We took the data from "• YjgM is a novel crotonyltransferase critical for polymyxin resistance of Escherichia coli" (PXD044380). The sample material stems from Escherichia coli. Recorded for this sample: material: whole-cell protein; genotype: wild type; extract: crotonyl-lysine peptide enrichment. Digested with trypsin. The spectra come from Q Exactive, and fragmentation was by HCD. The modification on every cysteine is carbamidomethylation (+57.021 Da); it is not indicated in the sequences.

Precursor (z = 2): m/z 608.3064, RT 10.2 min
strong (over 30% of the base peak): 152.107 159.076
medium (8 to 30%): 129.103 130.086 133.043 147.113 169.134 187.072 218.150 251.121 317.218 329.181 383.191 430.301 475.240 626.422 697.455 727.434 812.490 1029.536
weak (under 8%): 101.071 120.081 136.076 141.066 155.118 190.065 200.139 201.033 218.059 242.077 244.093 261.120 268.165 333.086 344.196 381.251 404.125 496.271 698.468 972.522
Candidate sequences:
1. DAGCDAK[+68.0262]IVAK (confidence 99%)
Modified residues: crotonylation on K7
Mass error: +1.4 ppm
Matched intensity: 57%
Cleavages seen: 9 of 10
Protein match: Pyruvate kinase II (pykA, P21599)
Residues: 213-223
Measured neutral mass: 1214.598 Da
Fragment ions: 147.113: y1, 218.150: y2, 317.218: y3, 430.301: y4, 626.422: y5, 697.455: y6, 812.490: y7, 972.522: y8, 1029.536: y9, 187.072: b2, 244.093: b3, 404.125: b4, 129.103: y1-H2O, 130.086: y1-NH3, 200.139: y2-H2O, 159.076: a2, 190.065: GC-CO internal, 218.059: GC internal, 268.165: AK[+68.0262] internal, 333.086: GCD internal, 381.251: AK[+68.0262]I internal, 383.191: DAK[+68.0262] internal, 133.043: C(cam) immonium